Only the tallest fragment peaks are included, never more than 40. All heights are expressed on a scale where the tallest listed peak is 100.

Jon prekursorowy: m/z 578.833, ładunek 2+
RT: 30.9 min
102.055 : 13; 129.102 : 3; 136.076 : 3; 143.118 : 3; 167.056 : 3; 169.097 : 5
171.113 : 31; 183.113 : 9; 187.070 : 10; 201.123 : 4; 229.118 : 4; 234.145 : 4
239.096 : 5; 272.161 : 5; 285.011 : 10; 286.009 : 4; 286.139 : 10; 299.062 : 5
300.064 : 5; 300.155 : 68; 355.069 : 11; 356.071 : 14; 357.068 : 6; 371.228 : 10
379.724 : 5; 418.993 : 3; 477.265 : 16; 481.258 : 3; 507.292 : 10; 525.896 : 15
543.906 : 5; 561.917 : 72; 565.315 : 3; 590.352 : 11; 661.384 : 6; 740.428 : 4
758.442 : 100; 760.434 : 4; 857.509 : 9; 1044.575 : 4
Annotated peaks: 102.055 imm. E, 129.102 y1-H2O, 143.118 a2, 169.097 int PA, 171.113 b2, 187.070 int GE, 201.123 int EV-CO, 229.118 int EV, 234.145 y2, 272.161 a3, 286.139 int GEV, 300.155 b3, 379.724 y8²⁺, 477.265 y5, 590.352 y6, 661.384 y7, 740.428 y8-H2O, 758.442 y8, 857.509 y9
Putative peptide: LGEVPAIGSVSK
Confidence: very high, 99%
Formula: C51H89N13O17
Matched intensity: 60%
Stretches of unproven order: L1-G2, G8-V10, S11-K12

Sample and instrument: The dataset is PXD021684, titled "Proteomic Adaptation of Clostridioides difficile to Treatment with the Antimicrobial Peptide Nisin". The sample comes from Clostridioides difficile 630. Sample details: strain: 630Δerm; genotype: wild type; material: cells; medium: brain heart infusion; treatment: none (control, before nisin); time: 0 min; extract: membrane fraction; method: Q Exactive, top10 DDA. The protein sample was treated with trypsin for digestion. Peptides were fragmented with HCD.